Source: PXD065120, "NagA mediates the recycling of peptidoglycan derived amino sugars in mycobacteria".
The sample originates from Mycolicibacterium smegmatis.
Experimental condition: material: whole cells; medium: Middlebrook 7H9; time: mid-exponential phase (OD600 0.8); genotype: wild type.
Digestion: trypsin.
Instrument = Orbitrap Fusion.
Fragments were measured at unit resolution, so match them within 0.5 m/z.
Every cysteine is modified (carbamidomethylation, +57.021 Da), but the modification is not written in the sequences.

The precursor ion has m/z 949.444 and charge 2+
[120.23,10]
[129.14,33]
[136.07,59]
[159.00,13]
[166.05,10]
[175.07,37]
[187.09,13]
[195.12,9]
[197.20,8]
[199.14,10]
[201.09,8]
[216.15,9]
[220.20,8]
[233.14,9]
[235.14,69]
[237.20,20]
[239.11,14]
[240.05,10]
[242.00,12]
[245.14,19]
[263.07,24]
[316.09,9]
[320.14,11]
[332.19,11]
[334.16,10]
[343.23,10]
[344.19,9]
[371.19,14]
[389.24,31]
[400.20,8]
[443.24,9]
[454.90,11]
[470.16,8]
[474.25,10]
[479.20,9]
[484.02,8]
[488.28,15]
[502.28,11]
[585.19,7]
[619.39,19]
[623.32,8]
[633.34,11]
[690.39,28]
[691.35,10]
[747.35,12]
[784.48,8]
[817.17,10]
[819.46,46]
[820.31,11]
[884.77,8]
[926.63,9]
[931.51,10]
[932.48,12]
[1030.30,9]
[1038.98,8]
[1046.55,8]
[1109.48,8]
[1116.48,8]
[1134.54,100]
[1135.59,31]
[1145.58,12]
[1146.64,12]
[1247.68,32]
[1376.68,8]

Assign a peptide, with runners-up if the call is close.
- YVGSDEIWEEATETLR	0.99

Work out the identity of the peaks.
W immonium 159.00
y(1) 175.07
a(2) 235.14
b(2)-H2O 245.14
b(2) 263.07
b(3) 320.14
y(3)-H2O 371.19
y(3) 389.24
y(5) 619.39
a(6) 623.32
b(6)-H2O 633.34
y(6) 690.39
y(6) M+1 691.35
b(7)-NH3 747.35
y(7) 819.46
y(7) M+1 820.31
b(8)-H2O 932.48
y(9)-H2O 1116.48
y(9) 1134.54
y(9) M+1 1135.59
y(10) 1247.68
y(11) 1376.68

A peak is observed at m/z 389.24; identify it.
The ion at m/z 389.24 is y(3), corresponding to the last 3 residues (TLR), charge 1+.

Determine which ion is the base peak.
The ion at m/z 1134.54 is y(9), corresponding to the last 9 residues (WEEATETLR), charge 1+.

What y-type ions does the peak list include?
y1, y3, y5, y6, y7, y9, y10 and y11.